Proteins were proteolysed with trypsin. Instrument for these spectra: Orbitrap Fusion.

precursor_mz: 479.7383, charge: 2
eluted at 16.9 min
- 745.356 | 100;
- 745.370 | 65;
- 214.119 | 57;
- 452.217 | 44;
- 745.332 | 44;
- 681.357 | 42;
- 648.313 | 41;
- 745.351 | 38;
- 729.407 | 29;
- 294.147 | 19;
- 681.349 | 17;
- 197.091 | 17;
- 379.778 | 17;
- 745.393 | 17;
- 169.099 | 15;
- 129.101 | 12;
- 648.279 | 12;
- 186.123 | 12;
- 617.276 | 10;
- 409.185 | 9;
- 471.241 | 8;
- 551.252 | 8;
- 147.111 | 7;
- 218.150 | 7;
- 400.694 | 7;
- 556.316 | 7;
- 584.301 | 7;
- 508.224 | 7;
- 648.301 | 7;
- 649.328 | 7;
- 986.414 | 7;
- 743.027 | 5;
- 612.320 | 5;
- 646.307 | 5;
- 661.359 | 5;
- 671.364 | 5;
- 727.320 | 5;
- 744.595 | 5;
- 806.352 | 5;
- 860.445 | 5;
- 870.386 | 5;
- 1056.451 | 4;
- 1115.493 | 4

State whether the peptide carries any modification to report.
Yes. Present: oxidation on M8.

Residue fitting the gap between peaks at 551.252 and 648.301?
The separation is 97.049, consistent with proline (P) at residue mass 97.053.

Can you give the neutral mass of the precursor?
957.462 Da, from (m/z − 1.00728) × 2.

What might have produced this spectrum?
1. VNPPAADM(+15.99)K [99%]

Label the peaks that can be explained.
129.101 y1-H2O | 147.111 y1 | 186.123 a2 | 197.091 b2-NH3 | 214.119 b2 | 294.147 y2 | 452.217 int PPAAD | 551.252 y5 | 584.301 y6-CH4SO | 648.301 y6 | 681.357 y7-CH4SO | 745.356 y7

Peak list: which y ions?
y1, y2, y5, y6 and y7.

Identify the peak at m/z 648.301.
Peak at m/z 648.301, assigned y6: the last 6 residues (PAADMK), charge 1+.